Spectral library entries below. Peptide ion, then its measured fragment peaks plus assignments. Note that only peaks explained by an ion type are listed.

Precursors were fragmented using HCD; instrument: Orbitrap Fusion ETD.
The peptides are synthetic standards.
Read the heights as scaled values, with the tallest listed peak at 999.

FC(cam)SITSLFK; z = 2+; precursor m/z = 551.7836
> 120.0807(653) imm. F
> 129.1021(29) y1-H2O
> 130.0862(25) y1-NH3
> 133.0429(25) imm. C(cam)
> 147.1127(55) y1
> 173.1285(16) int(SI-CO)
> 187.1439(17) int(IT-CO)
> 201.1230(19) int(SI)
> 215.1387(15) int(IT)
> 220.0752(15) int(C(cam)S-CO)
> 248.0696(22) int(C(cam)S)
> 276.1700(14) y2-H2O
> 280.1108(115) a2
> 284.1602(33) int(SIT-H2O)
> 294.1807(144) y2
> 302.1699(31) int(SIT)
> 308.1058(258) b2
> 377.1273(43) b3-H2O
> 389.2315(101) y7-H2O++
> 395.1368(46) b3
> 407.2640(46) y3
> 449.2399(17) int(TSLF)
> 469.2427(35) y8-H2O++
> 478.2488(116) y8++
> 490.2080(12) b4-H2O
> 494.2969(87) y4
> 542.7780(11) p-H2O++
> 595.3442(225) y5
> 708.4285(154) y6
> 777.4495(39) y7-H2O
> 795.4600(999) y7
> 937.4796(12) y8-H2O
> 938.4692(12) y8-H2O M+1
> 955.4903(259) y8
Probability: 0.99

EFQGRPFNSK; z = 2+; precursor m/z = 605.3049
> 101.0709(102) imm. Q
> 102.0546(26) a1
> 120.0806(81) imm. F
> 129.1021(153) y1-H2O
> 130.0861(76) y1-NH3
> 147.1127(128) y1
> 216.1346(51) y2-H2O
> 234.1443(201) y2
> 249.1229(383) a2
> 259.1070(108) b2-H2O
> 276.1330(47) int(FQ)
> 277.1164(53) b2
> 331.1605(32) y3-NH3
> 348.1875(76) y3
> 359.1714(32) int(PFN)
> 387.1652(72) b3-H2O
> 403.2174(32) y7++
> 405.1775(12) b3
> 458.2427(23) y8-H2O++
> 458.7343(73) y8-NH3++
> 467.2472(129) y8++
> 488.7316(13) b8++
> 495.2549(12) y4
> 540.7825(262) y9++
> 574.2996(15) y5-H2O
> 575.2815(31) y5-NH3
> 592.3072(172) y5
> 596.2985(999) p-H2O++
> 600.2875(90) b5-H2O
> 618.2969(141) b5
> 748.4092(30) y6
> 788.4020(115) y7-NH3
> 805.4292(405) y7
> 834.4172(31) a7
> 844.4119(75) b7-H2O
> 862.4243(76) b7
> 915.4807(52) y8-H2O
> 916.4638(130) y8-NH3
> 933.4882(358) y8
> 934.4771(77) y8 M+1
> 948.4631(33) a8
> 958.4480(92) b8-H2O
> 976.4626(165) b8
> 1035.5051(59) a9
> 1036.4919(11) a9 M+1
> 1045.4841(68) b9-H2O
> 1046.4741(30) b9-NH3
> 1063.4963(116) b9
Probability: 0.99

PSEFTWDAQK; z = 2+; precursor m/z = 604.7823
> 101.0706(62) imm. Q
> 102.0545(45) imm. E
> 120.0807(146) imm. F
> 129.1023(342) y1-H2O
> 130.0858(126) y1-NH3
> 147.1127(274) y1
> 157.0969(453) a2
> 159.0911(74) imm. W
> 167.0807(246) b2-H2O
> 185.0917(463) b2
> 257.1609(77) y2-H2O
> 258.1443(198) y2-NH3
> 275.1693(116) y2
> 296.1222(422) b3-H2O
> 314.1335(282) b3
> 346.2074(448) y3
> 364.1516(65) int(SEF)
> 595.7833(173) p-H2O++
> 647.3159(418) y5
> 731.3347(42) y6-NH3
> 863.3558(136) b7
> 895.4296(537) y7
> 1024.4696(472) y8
> 1093.4939(73) y9-H2O
> 1111.5029(999) y9
Probability: 0.99

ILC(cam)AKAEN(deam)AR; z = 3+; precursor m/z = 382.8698
> 102.0547(14) imm. E
> 112.0864(12) imm. R-NH3
> 133.0429(82) imm. C(cam)
> 158.0921(44) y1-NH3
> 175.1186(172) y1
> 199.1801(362) a2
> 200.1389(74) int(AK)
> 204.0799(175) int(C(cam)A-CO)
> 227.1749(60) b2
> 229.1301(40) y2-NH3
> 232.0751(98) int(C(cam)A)
> 246.1287(49) int(LC(cam)-CO)
> 246.1555(999) y2
> 274.1212(120) int(LC(cam))
> 336.6694(37) y6-NH3++
> 360.1704(38) int(C(cam)AK)
> 361.1830(95) y3
> 380.6999(111) y7++
> 431.2036(46) int(C(cam)AKA)
> 444.2081(46) int(KAEN(deam))
> 451.7065(100) y8-H2O++
> 452.2036(130) y8-NH3++
> 460.7152(591) y8++
> 490.2244(138) y4
> 508.2485(25) y9-H2O++
> 517.2577(316) y9++
> 561.2618(559) y5
> 689.3560(330) y6
> 743.3701(14) y7-NH3
> 760.3936(362) y7
> 920.4236(55) y8
Probability: 0.99